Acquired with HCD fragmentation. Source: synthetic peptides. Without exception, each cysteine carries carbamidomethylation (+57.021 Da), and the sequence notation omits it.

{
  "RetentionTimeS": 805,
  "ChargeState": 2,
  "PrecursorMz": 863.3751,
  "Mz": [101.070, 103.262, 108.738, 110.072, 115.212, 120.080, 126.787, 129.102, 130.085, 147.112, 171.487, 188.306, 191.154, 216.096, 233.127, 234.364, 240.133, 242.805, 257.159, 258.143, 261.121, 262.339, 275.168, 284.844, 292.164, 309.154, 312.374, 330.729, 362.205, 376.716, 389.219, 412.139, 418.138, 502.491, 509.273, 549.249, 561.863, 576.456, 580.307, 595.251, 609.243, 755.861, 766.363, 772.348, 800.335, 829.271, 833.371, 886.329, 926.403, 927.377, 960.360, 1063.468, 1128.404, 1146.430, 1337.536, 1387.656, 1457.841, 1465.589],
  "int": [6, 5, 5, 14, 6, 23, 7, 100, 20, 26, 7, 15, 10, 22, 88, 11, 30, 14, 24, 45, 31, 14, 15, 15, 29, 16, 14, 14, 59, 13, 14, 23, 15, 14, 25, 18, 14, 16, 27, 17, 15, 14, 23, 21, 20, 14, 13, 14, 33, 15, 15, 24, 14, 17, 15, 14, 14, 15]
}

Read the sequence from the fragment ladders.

With a charge of 2+, the precursor at m/z 863.3751 amounts to 1724.736 Da as a neutral molecule.

Starting from water plus a proton (19.018), the y series reads from the C-terminus:
y1 147.112: +128.094 = K
y2 275.168: +128.056 = Q
y3 362.205: +87.037 = S
y4 509.273: +147.068 = F
y5 580.307: +71.034 = A
y7 766.363: +186.056 = a gap consistent with A + D, or E + G
y8 926.403: +160.040 = C(+57.02)
y9 1063.468: +137.065 = H
y11 1337.536: +274.068 = a gap consistent with C(+57.02) + N
From the final y ion to the whole peptide (MH+): 388.21 = residues left unassigned

b series, N-terminal residue first, counted from a proton (1.007):
b2 261.121: +260.114 = a gap consistent with L/I + M(+15.99), or P + Y
b3 389.219: +128.098 = K
b4 549.249: +160.030 = C(+57.02)
b6 800.335: +251.086 = a gap consistent with H + N
b ion 1146.430: +346.095 = a gap consistent with C(+57.02) + W

Given the precursor mass, the b ion at 549.249 and the y ion at 1063.468 break bonds that are 114.03 apart: N

So far the sequence reads [260.114]KCNHC[186.056]AFSQK, with masses in place of the unread parts.

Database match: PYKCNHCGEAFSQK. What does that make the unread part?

Gap 260.114 -> PY (260.116)
Gap 186.056 -> GE (186.064)
The peptide's calculated mass is 1724.740 Da.

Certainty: 0.99
Assigned peaks: 129.102: y1-18 | 233.127: a2 | 362.205: y3 | 258.143: y2-17 | 926.403: y8 | 261.121: b2 | 292.164: internal YK | 580.307: y5 | 147.112: y1 | 509.273: y4 | 1063.468: y9 | 257.159: y2-18 | 412.139: internal CNH | 120.080: F immonium | 766.363: y7 | 216.096: internal SQ | 800.335: b6 | 130.085: y1-17 | 549.249: b4 | 1146.430: b9 | 609.243: b10(2+) | 275.168: y2 | 1337.536: y11 | 418.138: internal CGEA | 389.219: b3 | 110.072: H immonium | 101.070: Q immonium